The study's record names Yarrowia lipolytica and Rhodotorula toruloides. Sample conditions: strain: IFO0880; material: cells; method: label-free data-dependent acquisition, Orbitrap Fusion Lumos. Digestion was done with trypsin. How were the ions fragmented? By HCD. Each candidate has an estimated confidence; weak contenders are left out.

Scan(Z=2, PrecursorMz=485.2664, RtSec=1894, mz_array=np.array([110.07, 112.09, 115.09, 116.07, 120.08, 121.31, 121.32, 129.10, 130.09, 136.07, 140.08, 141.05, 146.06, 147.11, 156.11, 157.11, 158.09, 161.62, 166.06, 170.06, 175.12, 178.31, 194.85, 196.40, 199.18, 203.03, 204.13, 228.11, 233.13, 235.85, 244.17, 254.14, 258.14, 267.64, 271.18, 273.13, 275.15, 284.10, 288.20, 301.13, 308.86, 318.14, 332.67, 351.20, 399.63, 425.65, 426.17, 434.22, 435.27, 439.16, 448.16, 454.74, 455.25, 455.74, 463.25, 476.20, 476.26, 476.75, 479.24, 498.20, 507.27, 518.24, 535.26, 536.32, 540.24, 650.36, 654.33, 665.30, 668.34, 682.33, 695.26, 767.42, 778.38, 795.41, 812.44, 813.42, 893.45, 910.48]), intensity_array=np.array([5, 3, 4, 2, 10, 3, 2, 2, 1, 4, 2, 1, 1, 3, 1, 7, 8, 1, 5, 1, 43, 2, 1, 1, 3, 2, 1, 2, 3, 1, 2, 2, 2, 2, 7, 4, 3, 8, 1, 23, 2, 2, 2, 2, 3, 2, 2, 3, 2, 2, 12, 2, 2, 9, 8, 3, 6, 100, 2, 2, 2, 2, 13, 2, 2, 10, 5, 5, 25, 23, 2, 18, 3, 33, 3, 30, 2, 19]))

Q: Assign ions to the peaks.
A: 175.12 (y1); 288.20 (y2); 435.27 (y3); 536.32 (y4); 650.36 (y5); 813.42 (y6); 434.22 (b3); 535.26 (b4); 682.33 (b5); 795.41 (b6); 157.11 (y1-H2O); 158.09 (y1-NH3); 271.18 (y2-NH3); 518.24 (b4-NH3); 665.30 (b5-NH3); 332.67 (b5-H2O++); 778.38 (b6-NH3); 654.33 (a5); 767.42 (a6); 476.26 (precursor-H2O++); 476.75 (precursor-NH3++); 112.09 (immonium R-NH3); 120.08 (immonium F); 136.07 (immonium Y)

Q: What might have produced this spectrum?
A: RYNTFLR
Confidence: 0.99